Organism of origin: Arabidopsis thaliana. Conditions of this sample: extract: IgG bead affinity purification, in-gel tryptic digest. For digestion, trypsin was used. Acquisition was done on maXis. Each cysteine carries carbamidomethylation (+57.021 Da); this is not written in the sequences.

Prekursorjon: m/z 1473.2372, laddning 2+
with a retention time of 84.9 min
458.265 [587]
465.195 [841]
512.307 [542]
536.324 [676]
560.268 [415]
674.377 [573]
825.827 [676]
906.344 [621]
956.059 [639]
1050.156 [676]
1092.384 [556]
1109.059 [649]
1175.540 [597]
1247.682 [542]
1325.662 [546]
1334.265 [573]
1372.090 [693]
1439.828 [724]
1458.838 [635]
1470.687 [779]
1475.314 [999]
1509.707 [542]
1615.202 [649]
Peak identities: 512.307 is b5+, 560.268 is y6+, 1325.662 is b13+
Possible identities: {"GIDLIQTAGPDLMVDDIQFVMLGSGDPK": "60%"}
Measured neutral mass: 2944.460 Da